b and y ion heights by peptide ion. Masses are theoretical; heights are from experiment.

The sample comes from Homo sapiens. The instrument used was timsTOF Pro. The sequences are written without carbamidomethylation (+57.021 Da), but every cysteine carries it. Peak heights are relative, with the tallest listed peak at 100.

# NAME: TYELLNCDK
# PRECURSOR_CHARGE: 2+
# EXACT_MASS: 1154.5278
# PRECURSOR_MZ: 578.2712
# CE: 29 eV
Product m/z	INTENSITY	label
265.118	37.4	b2
394.161	9.2	b3
422.170	28.2	y3
507.245	32.4	b4
536.213	38.2	y4
649.297	100.0	y5
762.381	16.4	y6
891.424	28.2	y7
894.403	35.1	b7
1054.487	41.2	y8

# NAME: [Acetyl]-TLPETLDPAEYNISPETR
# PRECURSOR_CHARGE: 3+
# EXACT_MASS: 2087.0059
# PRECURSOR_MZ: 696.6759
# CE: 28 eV
Product m/z	INTENSITY	label
490.246	56.9	y8^2+
502.262	87.6	y4
584.293	67.1	b5
696.326	76.7	y12^2+
697.377	30.7	b6
702.378	37.2	y6
816.421	98.5	y7
916.439	29.9	y16^2+
979.484	37.2	y8
980.494	100.0	b9
1109.536	35.0	b10

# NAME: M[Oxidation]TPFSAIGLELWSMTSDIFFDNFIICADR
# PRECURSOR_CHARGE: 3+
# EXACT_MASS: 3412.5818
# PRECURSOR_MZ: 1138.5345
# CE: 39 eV
Product m/z	INTENSITY	label
521.214	100.0	y4
634.298	70.3	y5
709.332	33.9	y11^2+
747.382	35.8	y6
764.365	60.6	b7
821.386	47.9	b8
894.450	24.2	y7
934.470	44.2	b9
982.948	35.2	y16^2+
1008.493	61.2	y8
1026.464	58.2	y17^2+
1063.513	37.0	b10
1123.520	53.3	y9
1270.589	33.3	y10
1325.620	7.3	y22^2+
1362.676	33.3	b12

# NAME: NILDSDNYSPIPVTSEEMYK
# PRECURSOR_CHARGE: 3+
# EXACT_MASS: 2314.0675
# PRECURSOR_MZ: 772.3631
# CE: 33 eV
Product m/z	INTENSITY	label
444.194	35.3	y7^2+
542.255	100.0	y9^2+
543.277	15.3	b5
658.304	44.5	b6
772.347	41.4	b7
772.371	43.6	y13^2+
887.382	52.4	y7

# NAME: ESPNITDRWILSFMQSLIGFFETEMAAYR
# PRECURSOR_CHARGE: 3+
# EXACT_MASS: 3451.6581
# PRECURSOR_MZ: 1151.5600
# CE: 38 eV
Product m/z	INTENSITY	label
338.182	80.7	y2
409.219	76.8	y3
480.257	98.3	y4
611.297	37.0	y5
717.840	100.0	y12^2+
740.340	82.9	y6
780.396	65.2	b13^2+
841.387	56.3	y7
909.946	65.2	b15^2+
953.462	39.2	b16^2+
970.430	36.5	y8
1010.004	41.4	b17^2+
1066.546	40.9	b18^2+
1095.057	52.5	b19^2+
1117.498	24.3	y9
1168.591	79.5	b20^2+
1212.601	26.0	b10
1242.125	58.5	b21^2+
1264.567	21.0	y10
1270.621	55.8	y21^2+
1321.588	28.7	y11

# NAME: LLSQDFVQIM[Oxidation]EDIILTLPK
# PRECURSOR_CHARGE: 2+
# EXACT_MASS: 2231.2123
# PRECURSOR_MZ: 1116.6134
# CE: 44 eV
Product m/z	INTENSITY	label
244.166	94.9	y2
314.207	66.2	b3
442.266	70.6	b4
458.297	100.0	y4
557.293	19.8	b5
571.381	44.8	y5
684.465	22.8	y6
803.430	69.9	b7
931.488	39.0	b8
1041.619	65.4	y9
1044.572	81.6	b9

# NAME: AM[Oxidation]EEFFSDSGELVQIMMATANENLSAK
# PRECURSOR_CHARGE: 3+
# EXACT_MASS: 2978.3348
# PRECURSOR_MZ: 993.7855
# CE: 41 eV
Product m/z	INTENSITY	label
418.266	7.5	y4
477.165	45.8	b4
532.309	50.0	y5
624.233	55.8	b5
771.302	43.4	b6
775.394	100.0	y7
846.432	53.3	y8
947.479	28.3	y9
1018.516	55.0	y10
1061.511	22.5	y20^2+

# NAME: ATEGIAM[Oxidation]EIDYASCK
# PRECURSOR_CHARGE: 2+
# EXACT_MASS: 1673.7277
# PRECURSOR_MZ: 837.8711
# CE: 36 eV
Product m/z	INTENSITY	label
307.143	100.0	y2
359.156	40.0	b4
465.213	55.6	y4
472.240	50.4	b5
543.277	48.1	b6
628.276	64.5	y5
690.313	62.2	b7
743.303	82.2	y6
932.439	42.2	b9
985.430	64.5	y8
1047.466	54.8	b10
1203.502	35.5	y10

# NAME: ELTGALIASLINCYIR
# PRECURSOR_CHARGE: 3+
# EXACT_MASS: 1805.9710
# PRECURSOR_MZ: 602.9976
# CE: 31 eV
Product m/z	INTENSITY	label
472.240	35.5	b5
585.324	60.2	b6
611.297	100.0	y4
668.376	16.7	y11^2+
698.408	8.0	b7
725.340	47.1	y5
838.424	52.9	y6
951.508	58.0	y7
1038.540	52.2	y8

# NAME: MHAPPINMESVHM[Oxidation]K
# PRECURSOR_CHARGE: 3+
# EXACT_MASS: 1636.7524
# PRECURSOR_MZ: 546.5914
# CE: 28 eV
Product m/z	INTENSITY	label
269.107	100.0	b2
340.144	54.6	b3
381.192	95.0	b7^2+
431.207	58.9	y3
437.197	34.0	b4
496.220	75.9	y8^2+
530.276	67.4	y4
534.249	51.1	b5
552.762	79.4	y9^2+
601.289	45.4	y10^2+
617.308	64.6	y5
647.333	89.4	b6
649.815	76.6	y11^2+
746.331	92.2	b13^2+
746.350	70.2	y6
761.376	98.6	b7
877.391	57.5	y7
892.417	61.0	b8
991.434	48.9	y8
1104.518	45.4	y9
1201.570	28.4	y10

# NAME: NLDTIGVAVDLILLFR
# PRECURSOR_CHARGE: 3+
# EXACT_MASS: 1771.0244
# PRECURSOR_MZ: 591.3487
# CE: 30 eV
Product m/z	INTENSITY	label
548.355	100.0	y4
614.314	85.3	b6
661.440	46.3	y5
774.524	34.7	y6
883.488	93.7	b9

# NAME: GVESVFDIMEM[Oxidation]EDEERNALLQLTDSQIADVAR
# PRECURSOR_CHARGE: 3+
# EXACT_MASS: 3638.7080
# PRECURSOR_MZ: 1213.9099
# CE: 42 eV
Product m/z	INTENSITY	label
286.140	90.0	b3
460.251	57.8	y4
531.289	70.0	y5
847.420	23.3	b8
859.463	100.0	y8
942.518	91.1	y17^2+
974.490	41.1	y9
1013.922	87.8	b17^2+
1162.525	55.6	b20^2+

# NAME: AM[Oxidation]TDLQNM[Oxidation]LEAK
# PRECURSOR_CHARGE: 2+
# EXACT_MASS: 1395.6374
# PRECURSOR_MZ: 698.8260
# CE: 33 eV
Product m/z	INTENSITY	label
347.193	73.5	y3
435.154	100.0	b4
460.277	81.0	y4
721.355	51.2	y6
849.413	82.7	y7
937.375	16.5	b8

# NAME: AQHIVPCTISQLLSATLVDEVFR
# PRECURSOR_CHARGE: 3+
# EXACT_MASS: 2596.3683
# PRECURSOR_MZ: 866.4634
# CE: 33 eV
Product m/z	INTENSITY	label
322.187	27.5	y2
337.162	46.9	b3
421.256	22.5	y3
450.246	27.1	b4
489.766	37.6	y8^2+
510.768	42.2	b9^2+
549.314	88.0	b5
550.298	25.6	y4
554.284	46.1	b10^2+
568.801	34.5	y10^2+
618.314	26.7	b11^2+
625.343	43.4	y11^2+
646.367	48.4	b6
665.325	57.0	y5
674.856	78.7	b12^2+
681.885	55.0	y12^2+
731.398	71.3	b13^2+
745.914	52.7	y13^2+
764.394	100.0	y6
774.914	39.1	b14^2+
810.432	46.5	b15^2+
845.972	26.0	y15^2+
860.956	77.9	b16^2+
877.478	51.2	y7
907.445	23.6	b8
917.498	31.0	b17^2+
967.032	30.2	b18^2+
978.525	60.4	y8
1020.530	21.3	b9
1024.546	20.9	b19^2+
1025.038	38.8	y18^2+
1049.563	57.8	y9
1074.572	27.1	y19^2+
1089.067	25.2	b20^2+
1107.562	22.9	b10
1136.595	43.8	y10
1138.601	39.1	b21^2+
1235.620	20.5	b11
1249.679	29.1	y11
1348.704	18.6	b12
1362.763	16.7	y12
1461.788	23.3	b13